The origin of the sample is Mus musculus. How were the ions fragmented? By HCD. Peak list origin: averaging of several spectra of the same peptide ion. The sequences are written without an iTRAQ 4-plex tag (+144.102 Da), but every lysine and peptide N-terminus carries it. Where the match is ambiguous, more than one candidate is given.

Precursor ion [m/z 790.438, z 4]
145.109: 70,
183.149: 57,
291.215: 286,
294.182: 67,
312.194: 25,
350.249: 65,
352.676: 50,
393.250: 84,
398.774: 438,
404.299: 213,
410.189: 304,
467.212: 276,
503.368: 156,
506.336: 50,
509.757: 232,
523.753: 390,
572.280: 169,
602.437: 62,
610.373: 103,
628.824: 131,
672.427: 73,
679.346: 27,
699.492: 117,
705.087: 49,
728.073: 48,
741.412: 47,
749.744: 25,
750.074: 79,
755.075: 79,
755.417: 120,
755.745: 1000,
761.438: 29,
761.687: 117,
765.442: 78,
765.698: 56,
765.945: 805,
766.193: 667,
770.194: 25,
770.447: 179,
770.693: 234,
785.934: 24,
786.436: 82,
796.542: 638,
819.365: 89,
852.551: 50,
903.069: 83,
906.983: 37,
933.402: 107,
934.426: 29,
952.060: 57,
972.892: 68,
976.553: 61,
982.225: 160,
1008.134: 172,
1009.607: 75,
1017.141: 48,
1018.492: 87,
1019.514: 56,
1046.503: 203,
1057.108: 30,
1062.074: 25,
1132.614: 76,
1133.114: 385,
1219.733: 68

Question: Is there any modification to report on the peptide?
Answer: Yes, phosphorylation on T18.

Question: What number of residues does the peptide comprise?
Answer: Residues: 24.

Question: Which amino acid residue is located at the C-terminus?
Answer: Lysine (K)

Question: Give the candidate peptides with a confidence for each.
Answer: SSNRDDNLPLTEAVRPKT[Phospho]PPVVIK (confidence 0.99)

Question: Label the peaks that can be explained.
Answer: 145.109 -> cleaved tag, 291.215 -> y1, 294.182 -> internal PPV, 312.194 -> internal PLT, 350.249 -> y5++, 352.676 -> b5++, 393.250 -> internal PPVV, 398.774 -> y6++, 404.299 -> y2, 410.189 -> b6++, 467.212 -> b7++, 503.368 -> y3, 506.336 -> internal PPVVI, 523.753 -> b8++, 572.280 -> b9++, 602.437 -> y4, 628.824 -> b10++, 679.346 -> b11++, 699.492 -> y5, 705.087 -> y16+++, 728.073 -> b17+++, 765.945 -> precursor-H3PO4++++, 766.193 -> precursor-H3PO4++++ 13C, 785.934 -> precursor-H2O++++, 796.542 -> y6, 819.365 -> b6, 852.551 -> y13-H3PO4++, 903.069 -> y14-H3PO4++, 952.060 -> y14++, 1008.134 -> y16-H3PO4++, 1018.492 -> a8, 1046.503 -> b8, 1133.114 -> b18-H3PO4++

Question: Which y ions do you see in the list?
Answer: y1, y2, y3, y4, y5, y6, y14 and y16.

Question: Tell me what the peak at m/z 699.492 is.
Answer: The ion y5 accounts for m/z 699.492: the last 5 residues (PVVIK), charge 1+.